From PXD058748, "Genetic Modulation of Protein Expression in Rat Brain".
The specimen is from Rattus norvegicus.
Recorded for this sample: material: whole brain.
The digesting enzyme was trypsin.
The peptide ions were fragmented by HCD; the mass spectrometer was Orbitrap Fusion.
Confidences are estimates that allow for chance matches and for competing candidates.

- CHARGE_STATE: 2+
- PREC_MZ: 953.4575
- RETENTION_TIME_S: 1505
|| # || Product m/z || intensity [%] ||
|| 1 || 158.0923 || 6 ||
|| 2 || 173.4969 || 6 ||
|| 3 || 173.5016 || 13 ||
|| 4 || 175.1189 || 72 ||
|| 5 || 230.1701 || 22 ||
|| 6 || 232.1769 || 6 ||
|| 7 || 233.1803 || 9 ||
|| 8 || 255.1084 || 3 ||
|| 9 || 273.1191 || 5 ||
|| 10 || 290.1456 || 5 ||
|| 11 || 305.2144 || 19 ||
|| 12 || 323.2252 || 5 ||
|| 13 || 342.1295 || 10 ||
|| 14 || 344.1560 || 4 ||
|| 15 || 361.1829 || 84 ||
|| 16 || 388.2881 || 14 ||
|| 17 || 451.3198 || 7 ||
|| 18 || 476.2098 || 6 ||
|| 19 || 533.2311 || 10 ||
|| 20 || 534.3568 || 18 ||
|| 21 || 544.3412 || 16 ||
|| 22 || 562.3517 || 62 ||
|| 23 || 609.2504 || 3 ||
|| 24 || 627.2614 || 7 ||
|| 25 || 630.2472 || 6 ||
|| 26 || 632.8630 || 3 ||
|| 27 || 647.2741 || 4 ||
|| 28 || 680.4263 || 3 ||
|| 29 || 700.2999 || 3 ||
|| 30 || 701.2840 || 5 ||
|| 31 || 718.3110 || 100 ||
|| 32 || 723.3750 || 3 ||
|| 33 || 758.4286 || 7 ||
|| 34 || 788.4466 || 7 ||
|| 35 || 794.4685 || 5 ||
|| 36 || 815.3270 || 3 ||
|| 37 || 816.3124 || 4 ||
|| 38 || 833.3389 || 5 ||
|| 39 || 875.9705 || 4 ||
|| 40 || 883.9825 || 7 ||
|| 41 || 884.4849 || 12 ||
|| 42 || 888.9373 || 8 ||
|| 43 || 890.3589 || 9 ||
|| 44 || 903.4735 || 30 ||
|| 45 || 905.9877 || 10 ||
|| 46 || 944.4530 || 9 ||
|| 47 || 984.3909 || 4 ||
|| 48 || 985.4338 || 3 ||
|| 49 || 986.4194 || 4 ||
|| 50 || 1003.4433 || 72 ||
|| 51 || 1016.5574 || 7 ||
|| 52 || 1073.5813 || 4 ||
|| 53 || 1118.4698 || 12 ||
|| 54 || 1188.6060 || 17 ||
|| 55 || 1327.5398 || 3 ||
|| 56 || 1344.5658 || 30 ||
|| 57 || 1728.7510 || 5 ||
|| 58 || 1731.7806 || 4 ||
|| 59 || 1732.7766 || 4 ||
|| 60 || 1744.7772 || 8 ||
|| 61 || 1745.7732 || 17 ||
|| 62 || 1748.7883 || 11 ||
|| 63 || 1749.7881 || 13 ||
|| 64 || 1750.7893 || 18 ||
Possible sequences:
1. (ac)-SK(tmtpro)PEDLGDANGDADR (confidence 99%)
Precursor mass error: -1.7 ppm | Share of listed intensity explained: 75% | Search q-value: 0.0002
Fragment ions: 158.0923 = y1-17 | 175.1189 = y1 | 273.1191 = y2-17 | 290.1456 = y2 | 305.2144 = tag ion | 342.1295 = int. PED | 344.1560 = y3-17 | 361.1829 = y3 | 476.2098 = y4 | 533.2311 = y5 | 534.3568 = a2 | 544.3412 = b2-18 | 562.3517 = b2 | 627.2614 = int. PEDLGD | 630.2472 = y6-17 | 647.2741 = y6 | 700.2999 = y7-18 | 701.2840 = y7-17 | 718.3110 = y7 | 788.4466 = b4 | 815.3270 = y8-18 | 816.3124 = y8-17 | 833.3389 = y8 | 888.9373 = y14^2+ | 890.3589 = y9 | 903.4735 = b5 | 944.4530 = precursor-18^2+ | 985.4338 = y10-18 | 986.4194 = y10-17 | 1003.4433 = y10 | 1016.5574 = b6 | 1073.5813 = b7 | 1118.4698 = y11 | 1188.6060 = b8 | 1327.5398 = y13-17 | 1344.5658 = y13